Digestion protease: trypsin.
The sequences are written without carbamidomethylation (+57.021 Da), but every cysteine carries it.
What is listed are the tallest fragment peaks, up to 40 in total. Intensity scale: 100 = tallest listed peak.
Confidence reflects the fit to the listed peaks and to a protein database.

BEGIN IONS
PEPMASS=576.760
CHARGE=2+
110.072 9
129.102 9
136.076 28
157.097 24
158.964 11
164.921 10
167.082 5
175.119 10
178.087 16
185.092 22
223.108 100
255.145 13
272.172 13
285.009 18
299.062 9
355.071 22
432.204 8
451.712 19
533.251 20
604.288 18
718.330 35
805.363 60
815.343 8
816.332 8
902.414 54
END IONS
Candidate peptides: {"SYPSNATCPR": "99%"}
PTMs: only the fixed ones; Calculated mass: 1151.5030 Da; Intensity explained: 78%; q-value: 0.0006; Order not fixed by the main ion series: S1-Y2
Assigned peaks:
mz,ion
175.119,y1
272.172,y2
432.204,y3
533.251,y4
604.288,y5
718.330,y6
805.363,y7
902.414,y8
451.712,y8 2+
255.145,y2-NH3
223.108,a2
157.097,int(PS-CO)
167.082,int(PS-H2O)
185.092,int(PS)
136.076,immonium Y